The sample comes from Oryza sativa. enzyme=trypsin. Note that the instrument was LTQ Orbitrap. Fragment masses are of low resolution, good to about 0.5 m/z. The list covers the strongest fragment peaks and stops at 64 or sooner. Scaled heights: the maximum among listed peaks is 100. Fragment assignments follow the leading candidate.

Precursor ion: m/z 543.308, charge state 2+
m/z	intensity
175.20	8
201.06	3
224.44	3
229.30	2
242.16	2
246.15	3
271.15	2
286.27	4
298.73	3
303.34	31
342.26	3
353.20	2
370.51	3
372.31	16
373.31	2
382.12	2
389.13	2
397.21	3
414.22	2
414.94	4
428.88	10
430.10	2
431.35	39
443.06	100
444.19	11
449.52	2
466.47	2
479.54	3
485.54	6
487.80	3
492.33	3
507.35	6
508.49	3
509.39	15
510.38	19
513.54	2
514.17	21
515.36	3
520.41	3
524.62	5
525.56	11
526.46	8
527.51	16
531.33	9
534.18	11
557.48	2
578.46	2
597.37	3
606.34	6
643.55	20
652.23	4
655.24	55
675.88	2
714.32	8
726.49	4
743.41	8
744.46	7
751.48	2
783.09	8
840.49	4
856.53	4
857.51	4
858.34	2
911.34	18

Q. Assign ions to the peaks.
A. 175.20 -> y1 +R; 246.15 -> y2 +A; 303.34 -> y3 +G; 643.55 -> y6 +VLQ; 714.32 -> y7 +A; 372.31 -> b3 +(-17.03)-QLF; 443.06 -> b4 +A; 655.24 -> b6 +VL; 840.49 -> b8 +QG; 911.34 -> b9 +A; 414.22 -> y4-NH3; 431.35 -> y4 or y8++; 534.18 -> precursor-H2O++; 373.31 -> b3 M+1; 444.19 -> b4 M+1

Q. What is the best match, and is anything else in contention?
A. (-17.03)-QLFAVLQGAR (very high)

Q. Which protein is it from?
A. Uncharacterized protein (OsJ_29312, B9G3I1), residues 358 to 367 (not unique: other genes encoding it, 1).

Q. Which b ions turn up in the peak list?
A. b3, b4, b6, b8 and b9.

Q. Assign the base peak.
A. m/z 443.06 = b4; the first 4 residues (QLFA), charge 1+.